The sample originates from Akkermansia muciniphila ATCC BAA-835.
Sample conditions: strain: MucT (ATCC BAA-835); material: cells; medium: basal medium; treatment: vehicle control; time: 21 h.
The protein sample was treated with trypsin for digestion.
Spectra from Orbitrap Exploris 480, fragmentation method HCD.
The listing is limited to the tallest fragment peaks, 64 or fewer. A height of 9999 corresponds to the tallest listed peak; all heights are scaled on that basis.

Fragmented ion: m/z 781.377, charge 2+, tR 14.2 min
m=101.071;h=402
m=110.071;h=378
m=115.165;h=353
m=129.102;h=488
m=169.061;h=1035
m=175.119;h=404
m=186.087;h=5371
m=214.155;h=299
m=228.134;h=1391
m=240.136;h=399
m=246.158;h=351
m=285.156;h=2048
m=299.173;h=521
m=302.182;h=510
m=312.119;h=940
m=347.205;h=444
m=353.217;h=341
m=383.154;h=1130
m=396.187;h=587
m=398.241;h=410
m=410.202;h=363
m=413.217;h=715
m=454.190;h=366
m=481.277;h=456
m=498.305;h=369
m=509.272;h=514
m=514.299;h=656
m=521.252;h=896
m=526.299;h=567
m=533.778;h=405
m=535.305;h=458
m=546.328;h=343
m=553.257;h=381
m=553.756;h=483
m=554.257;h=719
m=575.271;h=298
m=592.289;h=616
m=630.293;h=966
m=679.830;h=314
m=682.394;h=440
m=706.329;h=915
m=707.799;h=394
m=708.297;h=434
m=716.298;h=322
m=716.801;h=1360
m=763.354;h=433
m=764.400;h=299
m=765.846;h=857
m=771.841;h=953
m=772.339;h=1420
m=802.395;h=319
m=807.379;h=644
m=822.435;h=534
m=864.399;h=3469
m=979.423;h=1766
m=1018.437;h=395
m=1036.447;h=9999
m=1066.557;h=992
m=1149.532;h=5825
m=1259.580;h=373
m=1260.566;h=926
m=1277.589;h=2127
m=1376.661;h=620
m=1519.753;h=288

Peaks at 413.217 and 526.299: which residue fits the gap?
Gap: 113.082 | Match: leucine or isoleucine (L/I) | Residue mass: 113.084

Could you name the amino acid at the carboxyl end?
R, that is, arginine.

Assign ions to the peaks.
175.12 (y1); 246.16 (y2); 347.21 (y3); 521.25 (y4); 592.29 (y5); 706.33 (y6); 807.38 (y7); 864.40 (y8); 979.42 (y9); 1036.45 (y10); 1149.53 (y11); 575.27 (y11(2+)); 1277.59 (y12); 1376.66 (y13); 186.09 (b2); 285.16 (b3); 413.22 (b4); 526.30 (b5); 1018.44 (y10-H2O); 1259.58 (y12-H2O); 1260.57 (y12-NH3); 630.29 (y12-H2O(2+)); 679.83 (y13-H2O(2+)); 169.06 (b2-NH3); 396.19 (b4-NH3); 509.27 (b5-NH3); 498.31 (a5); 228.13 (internal QV); 299.17 (internal QLG); 398.24 (internal VQLG); 101.07 (immonium Q)

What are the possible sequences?
GQVQLGDGTNAC(pam)TAR
Estimated confidence: probable, 90%

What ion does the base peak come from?
Assignment for m/z 1036.447: y10, i.e. the last 10 residues (GDGTNACTAR), charge 1+.

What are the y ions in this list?
y1, y2, y3, y4, y5, y6, y7, y8, y9, y10, y11, y12 and y13.